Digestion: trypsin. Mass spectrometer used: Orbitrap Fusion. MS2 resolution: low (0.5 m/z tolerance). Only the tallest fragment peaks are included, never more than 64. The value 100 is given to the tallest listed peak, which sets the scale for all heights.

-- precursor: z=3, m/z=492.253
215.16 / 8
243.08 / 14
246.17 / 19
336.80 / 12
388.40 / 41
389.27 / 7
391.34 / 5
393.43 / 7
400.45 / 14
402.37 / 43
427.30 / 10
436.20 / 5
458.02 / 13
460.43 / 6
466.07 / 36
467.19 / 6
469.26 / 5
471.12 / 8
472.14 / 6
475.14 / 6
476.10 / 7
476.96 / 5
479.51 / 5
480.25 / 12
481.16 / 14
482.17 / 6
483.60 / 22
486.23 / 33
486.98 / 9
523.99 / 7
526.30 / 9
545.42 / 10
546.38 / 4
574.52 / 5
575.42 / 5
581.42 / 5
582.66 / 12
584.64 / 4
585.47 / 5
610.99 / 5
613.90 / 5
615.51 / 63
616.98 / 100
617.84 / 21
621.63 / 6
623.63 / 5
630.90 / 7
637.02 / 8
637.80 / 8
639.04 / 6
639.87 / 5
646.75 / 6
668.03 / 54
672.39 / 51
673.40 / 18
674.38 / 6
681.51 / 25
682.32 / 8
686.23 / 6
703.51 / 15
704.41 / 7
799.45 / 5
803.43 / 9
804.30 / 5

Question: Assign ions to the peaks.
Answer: 246.17 y2 | 672.39 y6 | 336.80 y6++ | 523.99 y9++ | 616.98 y11++ | 681.51 y12++ | 243.08 b2 | 803.43 b7 | 402.37 b7++ | 615.51 b11++ | 215.16 a2 or b4++ | 486.23 p-H2O+++ | 673.40 y6 isotope | 804.30 b7 isotope

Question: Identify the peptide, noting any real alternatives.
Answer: IEGEM[Oxidation]KVPDVDVK (99%)

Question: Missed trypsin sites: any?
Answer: Yes, 1; the enzyme did not cut after K6.

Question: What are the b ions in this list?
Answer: b2, b7 and b11.

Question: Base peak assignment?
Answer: mz=616.98; ion=y11++; description=the last 11 residues (GEMKVPDVDVK), charge 2+

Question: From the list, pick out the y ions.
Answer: y2, y6, y9, y11 and y12.